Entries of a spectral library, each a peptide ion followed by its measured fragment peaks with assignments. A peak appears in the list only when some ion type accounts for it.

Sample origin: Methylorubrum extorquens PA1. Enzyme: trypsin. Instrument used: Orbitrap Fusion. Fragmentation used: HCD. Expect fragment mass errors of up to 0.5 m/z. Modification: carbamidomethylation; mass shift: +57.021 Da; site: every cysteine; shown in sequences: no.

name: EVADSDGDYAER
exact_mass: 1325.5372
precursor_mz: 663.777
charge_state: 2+
mz: [175.10, 201.08, 211.12, 229.12, 282.10, 286.35, 300.15, 304.25, 358.33, 375.17, 376.28, 397.22, 415.30, 484.31, 538.44, 539.33, 653.42, 710.45, 711.60, 825.51, 826.46, 912.58, 913.51, 1027.57, 1028.60, 1098.54]
intensity: [181, 999, 208, 332, 213, 29, 89, 112, 27, 205, 53, 169, 51, 91, 288, 90, 104, 459, 176, 251, 126, 541, 151, 179, 109, 185]
annotation: ["y1", "a2", "b2-H2O", "b2", "b3-H2O", "y2-H2O", "b3", "y2", "y3-NH3", "y3", "y3 M+1", "b4-H2O", "b4", "b5-H2O", "y4", "y4 M+1", "y5", "y6", "y6 M+1", "y7", "y7 M+1", "y8", "y8 M+1", "y9", "y9 M+1", "y10"]
Reliability: 0.99